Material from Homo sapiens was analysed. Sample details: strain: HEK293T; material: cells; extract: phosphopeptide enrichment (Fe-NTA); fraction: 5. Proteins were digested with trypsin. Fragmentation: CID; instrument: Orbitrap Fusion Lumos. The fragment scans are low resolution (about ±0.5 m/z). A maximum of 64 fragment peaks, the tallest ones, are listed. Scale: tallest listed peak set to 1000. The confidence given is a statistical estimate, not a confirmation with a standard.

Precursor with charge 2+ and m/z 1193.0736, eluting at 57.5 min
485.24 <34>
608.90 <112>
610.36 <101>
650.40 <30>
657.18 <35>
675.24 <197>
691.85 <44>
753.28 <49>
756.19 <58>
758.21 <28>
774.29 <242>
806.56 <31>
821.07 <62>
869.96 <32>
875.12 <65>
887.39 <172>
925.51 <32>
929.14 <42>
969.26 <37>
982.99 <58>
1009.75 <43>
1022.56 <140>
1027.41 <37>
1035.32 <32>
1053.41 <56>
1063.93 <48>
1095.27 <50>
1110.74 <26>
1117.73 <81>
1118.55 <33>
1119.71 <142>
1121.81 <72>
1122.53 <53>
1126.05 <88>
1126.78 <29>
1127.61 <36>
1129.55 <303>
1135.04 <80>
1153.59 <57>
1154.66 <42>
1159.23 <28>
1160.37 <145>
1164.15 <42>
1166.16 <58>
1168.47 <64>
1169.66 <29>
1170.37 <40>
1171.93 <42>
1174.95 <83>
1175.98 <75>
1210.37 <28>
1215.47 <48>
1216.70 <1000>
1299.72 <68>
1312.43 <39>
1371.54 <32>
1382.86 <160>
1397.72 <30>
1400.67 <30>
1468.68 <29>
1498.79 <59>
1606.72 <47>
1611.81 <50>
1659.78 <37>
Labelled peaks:
* 610.36 = y_3
* 650.40 = y_10-H3PO4++
* 657.18 = b_7-H2O
* 675.24 = b_7
* 774.29 = b_8
* 806.56 = y_12++
* 887.39 = b_9
* 925.51 = y_6
* 1022.56 = y_7
* 1119.71 = y_8 or y_19-H2O++
* 1168.47 = b_12-H3PO4
* 1169.66 = b_12-H3PO4 iso1
* 1216.70 = y_9
* 1299.72 = y_10-H3PO4
* 1397.72 = y_10
* 1400.67 = y_11-H3PO4
* 1498.79 = y_11
* 1611.81 = y_12
Possible sequences:
  (ac)-SSDASQGVITT(ph)PPPPSMPHK(tmt) (prob. 98%)
PTMs: acetylation on the N-terminus, phosphorylation on T11 and a TMT 6/10/11-plex tag on K20
Elemental formula: C97[13C]4H163N25[15N]O36PS
Precursor error: +1.7 ppm
Explained intensity: 47%
Backbone bonds with an ion: 8 of 19
From protein: Gamma-adducin (ADD3, Q9UEY8)
Protein positions: 2-21
Measured neutral mass: 2384.133 Da